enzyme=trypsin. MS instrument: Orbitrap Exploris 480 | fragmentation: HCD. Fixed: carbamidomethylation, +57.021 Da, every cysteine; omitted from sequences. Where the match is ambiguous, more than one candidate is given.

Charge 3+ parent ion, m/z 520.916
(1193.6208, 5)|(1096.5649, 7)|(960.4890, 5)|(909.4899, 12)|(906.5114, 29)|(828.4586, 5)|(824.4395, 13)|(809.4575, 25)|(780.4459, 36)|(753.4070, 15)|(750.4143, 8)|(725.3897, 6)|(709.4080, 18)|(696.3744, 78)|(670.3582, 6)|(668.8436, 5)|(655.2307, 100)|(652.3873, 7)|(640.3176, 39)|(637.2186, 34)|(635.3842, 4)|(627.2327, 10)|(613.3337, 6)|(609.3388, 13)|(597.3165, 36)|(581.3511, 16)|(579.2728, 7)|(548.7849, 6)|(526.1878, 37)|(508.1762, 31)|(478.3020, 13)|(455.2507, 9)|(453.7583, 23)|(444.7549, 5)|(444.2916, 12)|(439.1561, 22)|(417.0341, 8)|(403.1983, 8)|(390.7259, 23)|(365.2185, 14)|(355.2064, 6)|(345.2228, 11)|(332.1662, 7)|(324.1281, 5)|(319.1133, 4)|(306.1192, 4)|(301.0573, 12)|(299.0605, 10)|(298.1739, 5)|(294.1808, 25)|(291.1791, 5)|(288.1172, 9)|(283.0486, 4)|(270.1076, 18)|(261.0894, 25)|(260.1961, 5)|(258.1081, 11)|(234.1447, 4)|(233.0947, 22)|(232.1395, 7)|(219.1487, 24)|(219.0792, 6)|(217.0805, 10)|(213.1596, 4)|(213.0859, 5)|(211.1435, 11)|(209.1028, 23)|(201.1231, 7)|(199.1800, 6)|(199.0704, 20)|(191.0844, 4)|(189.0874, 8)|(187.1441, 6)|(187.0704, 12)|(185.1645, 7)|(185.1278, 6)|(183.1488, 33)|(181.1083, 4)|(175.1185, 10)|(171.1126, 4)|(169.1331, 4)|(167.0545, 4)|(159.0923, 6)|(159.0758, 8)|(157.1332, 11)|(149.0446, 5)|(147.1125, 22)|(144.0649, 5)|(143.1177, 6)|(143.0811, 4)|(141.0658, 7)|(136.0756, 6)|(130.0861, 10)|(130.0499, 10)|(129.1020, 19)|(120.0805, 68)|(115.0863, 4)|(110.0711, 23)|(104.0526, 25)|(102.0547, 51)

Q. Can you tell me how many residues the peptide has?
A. The peptide is 14 residues long.

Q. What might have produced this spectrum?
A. HADDSEPLSMLAFK 99%

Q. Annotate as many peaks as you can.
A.
  102.0547 E immonium
  104.0526 M immonium
  110.0711 H immonium
  120.0805 F immonium
  129.1020 y1-H2O
  130.0861 y1-NH3
  147.1125 y1
  157.1332 internal LA-CO
  159.0758 internal AD-CO
  181.1083 a2
  183.1488 internal PL-CO
  185.1278 internal LA
  187.0704 internal AD
  189.0874 internal SE-CO
  191.0844 internal SM-CO
  199.0704 internal SE-H2O
  201.1231 internal LS
  209.1028 b2
  211.1435 internal PL
  217.0805 internal SE
  219.0792 internal SM
  294.1808 y2
  298.1739 internal PLS
  306.1192 b3-H2O
  319.1133 b6-H2O++
  324.1281 b3
  332.1662 internal LSM
  365.2185 y3
  403.1983 internal SMLA
  439.1561 b4
  444.7549 y8-H2O++
  453.7583 y8++
  478.3020 y4
  508.1762 b5-H2O
  526.1878 b5
  609.3388 y5
  613.3337 internal PLSMLA
  627.2327 a6
  637.2186 b6-H2O
  655.2307 b6
  696.3744 y6
  809.4575 y7
  906.5114 y8